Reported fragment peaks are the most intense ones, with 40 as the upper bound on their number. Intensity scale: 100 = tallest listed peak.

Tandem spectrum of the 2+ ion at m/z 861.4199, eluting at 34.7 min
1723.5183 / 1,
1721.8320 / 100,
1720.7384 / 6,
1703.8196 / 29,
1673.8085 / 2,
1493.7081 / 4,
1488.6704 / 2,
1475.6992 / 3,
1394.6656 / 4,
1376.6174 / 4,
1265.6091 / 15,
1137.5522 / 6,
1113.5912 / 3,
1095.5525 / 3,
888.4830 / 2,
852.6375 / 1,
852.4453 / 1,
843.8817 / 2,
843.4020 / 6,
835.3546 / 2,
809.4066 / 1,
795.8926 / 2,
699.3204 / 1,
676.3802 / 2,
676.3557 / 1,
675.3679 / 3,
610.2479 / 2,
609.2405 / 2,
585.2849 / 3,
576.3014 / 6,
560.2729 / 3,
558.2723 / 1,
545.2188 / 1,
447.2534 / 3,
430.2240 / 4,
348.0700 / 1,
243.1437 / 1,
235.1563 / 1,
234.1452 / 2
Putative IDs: {"DLVEGAPQNVVENVSK + an aluminium ion in place of three protons (+23.958 Da) (site open)": 0.90}
Measured neutral mass: 1720.825 Da
Marked peaks:
1723.5183 / 1 ?,
1721.8320 / 100 precursor,
1720.7384 / 6 ?,
1703.8196 / 29 ?,
1673.8085 / 2 ?,
1493.7081 / 4 y14,
1488.6704 / 2 b14,
1475.6992 / 3 y14-H2O,
1394.6656 / 4 y13,
1376.6174 / 4 y13-H2O,
1265.6091 / 15 ?,
1137.5522 / 6 ?,
1113.5912 / 3 y10,
1095.5525 / 3 ?,
888.4830 / 2 y8,
852.6375 / 1 ?,
852.4453 / 1 ?,
843.8817 / 2 ?,
843.4020 / 6 ?,
835.3546 / 2 ?,
809.4066 / 1 ?,
795.8926 / 2 ?,
699.3204 / 1 ?,
676.3802 / 2 ?,
676.3557 / 1 ?,
675.3679 / 3 y6,
610.2479 / 2 ?,
609.2405 / 2 b6,
585.2849 / 3 ?,
576.3014 / 6 y5,
560.2729 / 3 ?,
558.2723 / 1 ?,
545.2188 / 1 ?,
447.2534 / 3 y4,
430.2240 / 4 y4-NH3,
348.0700 / 1 ?,
243.1437 / 1 ?,
235.1563 / 1 ?,
234.1452 / 2 y2

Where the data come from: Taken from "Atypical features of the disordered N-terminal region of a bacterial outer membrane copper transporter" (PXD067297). Source organism: Caulobacter vibrioides NA1000. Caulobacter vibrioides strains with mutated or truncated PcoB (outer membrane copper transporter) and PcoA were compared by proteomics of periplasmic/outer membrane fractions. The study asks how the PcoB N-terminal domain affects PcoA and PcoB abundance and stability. Conditions of this sample: strain: NA1000; medium: PYE. The peptides result from digestion with trypsin. Source instrument: timsTOF Pro.